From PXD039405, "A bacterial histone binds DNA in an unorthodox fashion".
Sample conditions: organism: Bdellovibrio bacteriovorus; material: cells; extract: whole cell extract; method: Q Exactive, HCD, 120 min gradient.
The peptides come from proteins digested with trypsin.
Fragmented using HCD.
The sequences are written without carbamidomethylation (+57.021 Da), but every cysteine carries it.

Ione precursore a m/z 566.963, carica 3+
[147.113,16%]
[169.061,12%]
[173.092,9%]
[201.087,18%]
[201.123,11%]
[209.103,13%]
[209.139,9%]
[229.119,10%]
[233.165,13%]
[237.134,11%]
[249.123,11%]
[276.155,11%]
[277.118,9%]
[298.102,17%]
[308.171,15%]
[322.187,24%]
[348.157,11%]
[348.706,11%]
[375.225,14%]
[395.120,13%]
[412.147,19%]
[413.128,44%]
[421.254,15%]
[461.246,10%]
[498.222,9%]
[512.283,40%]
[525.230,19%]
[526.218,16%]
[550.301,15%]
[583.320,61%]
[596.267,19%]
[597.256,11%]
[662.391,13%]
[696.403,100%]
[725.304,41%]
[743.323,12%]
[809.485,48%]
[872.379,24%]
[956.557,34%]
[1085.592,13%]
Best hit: QGEDLAEFILAHVEK - near certain, 99%
Formula: C76H119N19O25 | Calculated mass: 1697.8625 Da | Explained intensity: 91% | Cleavages seen: 9 of 14 | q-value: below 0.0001 | Protein's organism: Bdellovibrio bacteriovorus | Residues whose order the peaks leave open: Q1-A6
Assigned peaks:
147.113: y1
276.155: y2
375.225: y3
512.283: y4
583.320: y5
696.403: y6
348.706: y6(2+)
809.485: y7
956.557: y8
1085.592: y9
743.323: b7
169.061: b2-17
298.102: b3-17
412.147: b4-18
413.128: b4-17
525.230: b5-18
526.218: b5-17
596.267: b6-18
597.256: b6-17
725.304: b7-18
872.379: b8-18
173.092: int AE-28
201.087: int AE
201.123: int DL-28
209.103: int AH
209.139: int HV-28
229.119: int DL
237.134: int HV
249.123: int EF-28
277.118: int EF
308.171: int AHV
322.187: int LAH
348.157: int AEF
421.254: int LAHV